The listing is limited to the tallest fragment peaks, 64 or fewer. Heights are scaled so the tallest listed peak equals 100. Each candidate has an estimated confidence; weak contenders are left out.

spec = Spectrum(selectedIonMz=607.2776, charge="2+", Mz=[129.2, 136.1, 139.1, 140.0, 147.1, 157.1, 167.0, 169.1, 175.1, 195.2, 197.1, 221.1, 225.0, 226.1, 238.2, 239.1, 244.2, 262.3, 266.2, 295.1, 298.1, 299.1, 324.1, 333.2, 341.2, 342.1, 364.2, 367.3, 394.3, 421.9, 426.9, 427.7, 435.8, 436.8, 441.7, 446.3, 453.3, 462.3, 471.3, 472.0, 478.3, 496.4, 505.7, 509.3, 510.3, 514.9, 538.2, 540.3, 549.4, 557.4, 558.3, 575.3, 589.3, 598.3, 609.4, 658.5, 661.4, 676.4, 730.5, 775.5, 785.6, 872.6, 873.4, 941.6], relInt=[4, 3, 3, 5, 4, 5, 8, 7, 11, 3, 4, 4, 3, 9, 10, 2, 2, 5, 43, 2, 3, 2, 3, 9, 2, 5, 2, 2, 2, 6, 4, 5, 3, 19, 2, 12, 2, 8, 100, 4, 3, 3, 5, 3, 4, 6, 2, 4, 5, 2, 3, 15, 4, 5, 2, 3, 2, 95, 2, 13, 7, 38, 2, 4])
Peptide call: VQLLDS[+79.9663]SESR
Estimated confidence: very low
Alternatives: VQLLDSSES[+79.9663]R (very low); VQLLDSS[+79.9663]ESR (very low)
Positional isomers that this scan does not fully resolve.
What each peak is, assuming the first:
| m/z | ion |
|---|---|
| 157.1 | y1-H2O |
| 175.1 | y1 |
| 262.3 | y2 |
| 324.1 | b3-NH3 |
| 341.2 | b3 |
| 471.3 | b9-H3PO4²⁺ |
| 478.3 | y4 |
| 598.3 | p-H2O²⁺ |
| 775.5 | y7-H3PO4 |
| 941.6 | b9-H3PO4 |

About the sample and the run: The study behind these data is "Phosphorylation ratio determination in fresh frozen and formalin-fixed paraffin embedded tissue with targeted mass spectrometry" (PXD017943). The sample was obtained from Homo sapiens. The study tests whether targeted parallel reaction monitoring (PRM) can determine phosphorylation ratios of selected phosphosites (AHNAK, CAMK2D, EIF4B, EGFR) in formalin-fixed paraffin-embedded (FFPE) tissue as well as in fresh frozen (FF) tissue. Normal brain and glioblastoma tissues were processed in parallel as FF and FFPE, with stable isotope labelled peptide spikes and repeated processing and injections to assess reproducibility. The sample: material: formalin-fixed paraffin-embedded brain tissue; clinical group: glioblastoma multiforme. Run on Orbitrap Fusion Lumos. Expect fragment mass errors of up to 0.5 m/z.